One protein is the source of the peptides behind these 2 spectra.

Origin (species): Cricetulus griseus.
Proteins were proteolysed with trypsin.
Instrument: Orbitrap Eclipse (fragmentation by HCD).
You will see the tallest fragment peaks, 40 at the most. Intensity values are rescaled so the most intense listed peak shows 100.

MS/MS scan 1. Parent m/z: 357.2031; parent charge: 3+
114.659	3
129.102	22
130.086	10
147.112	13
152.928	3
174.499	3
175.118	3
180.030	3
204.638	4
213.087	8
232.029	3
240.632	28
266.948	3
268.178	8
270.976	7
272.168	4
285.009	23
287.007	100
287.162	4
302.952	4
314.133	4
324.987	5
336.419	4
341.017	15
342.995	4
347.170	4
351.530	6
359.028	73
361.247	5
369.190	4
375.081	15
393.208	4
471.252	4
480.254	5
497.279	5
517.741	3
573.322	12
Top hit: KRPDPDTLK (near certain, 99%)
Assignments:
114.659	3	none
129.102	22	y1-H2O
130.086	10	y1-NH3
147.112	13	y1
152.928	3	none
174.499	3	none
175.118	3	none
180.030	3	none
204.638	4	none
213.087	8	none
232.029	3	none
240.632	28	b4-NH3²⁺
266.948	3	none
268.178	8	b2-NH3
270.976	7	none
272.168	4	none
285.009	23	none
287.007	100	none
287.162	4	y5²⁺
302.952	4	none
314.133	4	int(PDT)
324.987	5	none
336.419	4	none
341.017	15	none
342.995	4	none
347.170	4	none
351.530	6	p-NH3³⁺
359.028	73	none
361.247	5	y3
369.190	4	none
375.081	15	none
393.208	4	y7²⁺
471.252	4	y8²⁺
480.254	5	b4-NH3
497.279	5	b4
517.741	3	none
573.322	12	y5

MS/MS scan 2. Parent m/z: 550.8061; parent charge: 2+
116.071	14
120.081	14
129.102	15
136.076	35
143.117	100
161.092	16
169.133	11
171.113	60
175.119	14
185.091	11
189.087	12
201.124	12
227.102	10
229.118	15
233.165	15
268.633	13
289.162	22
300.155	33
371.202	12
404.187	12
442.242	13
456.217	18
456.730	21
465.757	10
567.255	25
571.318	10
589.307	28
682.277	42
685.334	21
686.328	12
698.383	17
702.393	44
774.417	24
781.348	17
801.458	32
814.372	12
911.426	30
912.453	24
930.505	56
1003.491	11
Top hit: AVEVLFAHSK (near certain, 99%)
Assignments:
116.071	14	none
120.081	14	imm F
129.102	15	y1-H2O
136.076	35	none
143.117	100	a2
161.092	16	none
169.133	11	none
171.113	60	b2
175.119	14	none
185.091	11	none
189.087	12	none
201.124	12	int(VE-CO)
227.102	10	none
229.118	15	int(VE)
233.165	15	none
268.633	13	none
289.162	22	none
300.155	33	b3
371.202	12	y3
404.187	12	none
442.242	13	y4
456.217	18	none
456.730	21	none
465.757	10	y8²⁺
567.255	25	none
571.318	10	none
589.307	28	y5
682.277	42	none
685.334	21	none
686.328	12	none
698.383	17	none
702.393	44	y6
774.417	24	none
781.348	17	none
801.458	32	y7
814.372	12	none
911.426	30	none
912.453	24	none
930.505	56	y8
1003.491	11	none
Looks chimeric with: IFQKGEAPVDYDGGR (3+, m/z 551.27): y1 = 175.12; y3 = 289.16; y4 = 404.19; y5 = 567.26; y6 = 682.28; b7 = 774.42; y7 = 781.35

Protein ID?
Ribosomal L1 domain-containing protein 1 (Rsl1d1, G3GWL7).

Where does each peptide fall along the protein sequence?
AVEVLFAHSK (37-46), KRPDPDTLK (374-382).

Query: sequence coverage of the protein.
4% of the sequence (19 out of 442 residues).